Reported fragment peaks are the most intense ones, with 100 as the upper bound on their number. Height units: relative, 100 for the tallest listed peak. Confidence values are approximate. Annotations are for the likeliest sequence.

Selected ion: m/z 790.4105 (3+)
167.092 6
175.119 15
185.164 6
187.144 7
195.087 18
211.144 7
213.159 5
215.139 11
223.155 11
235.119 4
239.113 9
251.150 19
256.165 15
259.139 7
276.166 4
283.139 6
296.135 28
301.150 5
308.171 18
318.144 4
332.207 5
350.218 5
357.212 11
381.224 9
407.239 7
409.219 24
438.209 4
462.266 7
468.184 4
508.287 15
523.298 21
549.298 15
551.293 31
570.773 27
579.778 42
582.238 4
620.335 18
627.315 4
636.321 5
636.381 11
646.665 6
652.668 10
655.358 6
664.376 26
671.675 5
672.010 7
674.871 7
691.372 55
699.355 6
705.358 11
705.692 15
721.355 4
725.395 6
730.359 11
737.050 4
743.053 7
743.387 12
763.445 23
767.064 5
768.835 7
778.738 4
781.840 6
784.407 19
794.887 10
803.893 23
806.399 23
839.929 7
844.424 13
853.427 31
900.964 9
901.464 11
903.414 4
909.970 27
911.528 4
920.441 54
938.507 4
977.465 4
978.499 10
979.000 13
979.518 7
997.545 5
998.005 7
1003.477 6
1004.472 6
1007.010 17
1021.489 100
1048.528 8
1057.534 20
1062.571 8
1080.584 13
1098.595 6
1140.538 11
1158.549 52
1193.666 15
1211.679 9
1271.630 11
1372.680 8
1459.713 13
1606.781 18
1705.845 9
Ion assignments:
175.119	y1
276.166	y2
462.266	y4
549.298	y5
620.335	y6
691.372	y7
806.399	y8
920.441	y9
1021.489	y10
1158.549	y11
579.778	y11 2+
1271.630	y12
636.321	y12 2+
1372.680	y13
1459.713	y14
730.359	y14 2+
1606.781	y15
803.893	y15 2+
1705.845	y16
853.427	y16 2+
909.970	y17 2+
978.499	y18 2+
1007.010	y19 2+
1057.534	y20 2+
705.358	y20 3+
743.053	y21 3+
256.165	b3
357.212	b4
551.293	b6
664.376	b7
763.445	b8
997.545	b10
1098.595	b11
1211.679	b12
674.871	b13 2+
725.395	b14 2+
839.929	b16 2+
998.005	b20 2+
259.139	y2-NH3
903.414	y9-NH3
1003.477	y10-H2O
1140.538	y11-H2O
570.773	y11-H2O 2+
627.315	y12-H2O 2+
721.355	y14-H2O 2+
794.887	y15-H2O 2+
844.424	y16-H2O 2+
900.964	y17-H2O 2+
901.464	y17-NH3 2+
1048.528	y20-H2O 2+
1080.584	b11-H2O
1193.666	b12-H2O
523.298	a6
636.381	a7
784.407	p-H2O 3+
167.092	internal-GH-CO
185.164	internal-LV-CO
187.144	internal-IT-CO
195.087	internal-GH
213.159	internal-LV
215.139	internal-IT
223.155	internal-HL-CO
239.113	internal-HT
251.150	internal-HL
296.135	internal-TGH
308.171	internal-GHL
350.218	internal-HLV
407.239	internal-GHLV
409.219	internal-ITGH
468.184	internal-HTND
705.692	y20 3+ isotope
743.387	y21 3+ isotope
979.000	y18 2+ isotope
1004.472	y10-H2O isotope
Call: AAITGHLVFSTLHTNDAASSVTR
Posterior probability: 99%
PTMs: none | Chemical formula: C102H165N31O34 | Theoretical neutral mass: 2368.2135 Da | Error: -1.6 ppm | Matched intensity: 88% | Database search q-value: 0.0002 | Organism: Acetivibrio thermocellus | Neutral mass: 2368.210 Da | Order taken from the database: none

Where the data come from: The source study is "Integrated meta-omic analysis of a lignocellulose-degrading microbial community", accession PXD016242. Recorded for this sample: organism: SEM1b microbial consortium (Ruminiclostridium thermocellum, Coprothermobacter proteolyticus, Methanothermobacter thermautotrophicus and others); material: cells from culture; medium: spruce cellulose medium; time: 13 h. Digestion: trypsin. For these measurements the instrument was Q Exactive and fragmentation was done by HCD.